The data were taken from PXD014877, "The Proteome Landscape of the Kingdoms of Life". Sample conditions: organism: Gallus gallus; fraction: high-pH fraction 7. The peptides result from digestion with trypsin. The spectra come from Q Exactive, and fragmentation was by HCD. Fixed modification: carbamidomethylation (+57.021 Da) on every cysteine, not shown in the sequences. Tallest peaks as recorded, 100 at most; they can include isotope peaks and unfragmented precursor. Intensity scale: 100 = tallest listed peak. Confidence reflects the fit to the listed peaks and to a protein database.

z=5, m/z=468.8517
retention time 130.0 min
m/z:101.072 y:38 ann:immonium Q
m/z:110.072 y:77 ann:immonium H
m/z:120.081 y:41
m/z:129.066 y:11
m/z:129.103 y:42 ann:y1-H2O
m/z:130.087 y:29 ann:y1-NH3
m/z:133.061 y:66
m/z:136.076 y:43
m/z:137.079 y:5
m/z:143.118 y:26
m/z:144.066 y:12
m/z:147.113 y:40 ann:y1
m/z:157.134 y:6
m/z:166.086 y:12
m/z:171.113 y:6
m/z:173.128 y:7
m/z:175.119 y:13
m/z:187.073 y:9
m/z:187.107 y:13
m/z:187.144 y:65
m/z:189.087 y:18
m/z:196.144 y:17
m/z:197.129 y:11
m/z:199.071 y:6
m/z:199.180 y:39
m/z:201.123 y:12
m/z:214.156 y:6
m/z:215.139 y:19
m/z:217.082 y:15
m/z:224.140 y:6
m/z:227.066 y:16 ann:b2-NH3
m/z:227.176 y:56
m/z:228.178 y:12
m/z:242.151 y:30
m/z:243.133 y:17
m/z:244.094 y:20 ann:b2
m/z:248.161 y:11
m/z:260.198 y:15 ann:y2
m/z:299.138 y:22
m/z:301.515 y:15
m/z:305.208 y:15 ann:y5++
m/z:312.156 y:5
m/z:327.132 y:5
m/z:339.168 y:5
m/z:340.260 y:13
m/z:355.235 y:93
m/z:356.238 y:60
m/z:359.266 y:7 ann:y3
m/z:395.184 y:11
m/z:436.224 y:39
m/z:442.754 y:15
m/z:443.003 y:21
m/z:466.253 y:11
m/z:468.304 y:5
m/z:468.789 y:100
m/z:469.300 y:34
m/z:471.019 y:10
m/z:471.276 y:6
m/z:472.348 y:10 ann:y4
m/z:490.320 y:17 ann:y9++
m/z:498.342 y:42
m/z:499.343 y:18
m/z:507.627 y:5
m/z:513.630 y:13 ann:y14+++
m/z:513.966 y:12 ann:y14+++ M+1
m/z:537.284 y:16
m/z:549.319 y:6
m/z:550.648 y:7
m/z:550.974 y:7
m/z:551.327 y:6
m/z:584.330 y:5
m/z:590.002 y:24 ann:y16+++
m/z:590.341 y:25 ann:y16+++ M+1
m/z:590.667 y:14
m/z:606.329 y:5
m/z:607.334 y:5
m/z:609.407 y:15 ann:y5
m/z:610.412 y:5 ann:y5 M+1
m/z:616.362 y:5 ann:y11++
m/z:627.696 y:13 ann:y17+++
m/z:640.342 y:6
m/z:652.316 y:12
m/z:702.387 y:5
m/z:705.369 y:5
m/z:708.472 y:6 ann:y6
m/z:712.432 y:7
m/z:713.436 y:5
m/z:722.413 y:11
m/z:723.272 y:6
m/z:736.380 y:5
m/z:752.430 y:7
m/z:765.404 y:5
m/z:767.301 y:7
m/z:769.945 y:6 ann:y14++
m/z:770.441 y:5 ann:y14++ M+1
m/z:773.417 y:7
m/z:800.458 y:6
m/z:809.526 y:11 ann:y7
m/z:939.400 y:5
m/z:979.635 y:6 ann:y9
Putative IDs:
1) DQDTLTQHGIHDGLTVHLVIK, probability 99%
Molecular formula: C102H166N30O33
Cleavages seen: 13 of 20
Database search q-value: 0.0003
From protein: Ubiquilin 1 (UBQLN1, E1C477)
Location: 80-100
Neutral mass: 2339.222 Da